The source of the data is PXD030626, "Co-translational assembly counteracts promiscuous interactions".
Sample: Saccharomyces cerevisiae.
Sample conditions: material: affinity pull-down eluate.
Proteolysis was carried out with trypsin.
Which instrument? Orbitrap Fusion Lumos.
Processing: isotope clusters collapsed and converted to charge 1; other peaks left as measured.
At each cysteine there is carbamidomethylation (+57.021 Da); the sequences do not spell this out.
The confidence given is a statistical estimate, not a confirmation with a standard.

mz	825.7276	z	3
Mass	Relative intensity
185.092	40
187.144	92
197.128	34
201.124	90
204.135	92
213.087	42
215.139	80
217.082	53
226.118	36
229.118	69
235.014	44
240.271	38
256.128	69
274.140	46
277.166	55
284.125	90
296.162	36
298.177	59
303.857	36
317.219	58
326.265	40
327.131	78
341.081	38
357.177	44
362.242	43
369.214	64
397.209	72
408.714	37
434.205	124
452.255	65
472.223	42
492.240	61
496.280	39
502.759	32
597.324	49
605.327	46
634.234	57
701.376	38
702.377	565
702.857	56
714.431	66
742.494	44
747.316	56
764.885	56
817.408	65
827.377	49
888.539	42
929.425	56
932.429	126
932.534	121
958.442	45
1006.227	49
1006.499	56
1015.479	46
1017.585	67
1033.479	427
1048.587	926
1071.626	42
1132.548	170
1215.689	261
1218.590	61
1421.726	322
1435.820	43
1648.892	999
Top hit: SESDSQIVTPGELVTDDPIWMR
Confidence in the match: 0.99
Lower-ranked matches: none found
Precursor error: -1.0 ppm | Explained intensity: 31% | Backbone bonds with an ion: 11 of 21 | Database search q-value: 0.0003 | Protein: Exosome complex component RRP4 (RRP4, P38792) | Location: 48-69 | Taxon: Saccharomyces cerevisiae | Residues whose order the peaks leave open: S1-E2, S3-Q6, V8-T9, P10-L13, W20-R22
Ion assignments:
m/z 217.082: b(2)
m/z 256.128: TPG internal
m/z 284.125: PGE internal
m/z 298.177: VTP internal
m/z 397.209: PGEL internal
m/z 492.240: y(3)
m/z 496.280: PGELV internal
m/z 597.324: PGELVT internal
m/z 605.327: y(4)
m/z 634.234: b(6)
m/z 702.377: y(5)
m/z 747.316: b(7)
m/z 764.885: y(13)(2+)
m/z 817.408: y(6)
m/z 929.425: b(9)-H2O
m/z 932.429: y(7)
m/z 1015.479: y(8)-H2O
m/z 1033.479: y(8)
m/z 1132.548: y(9)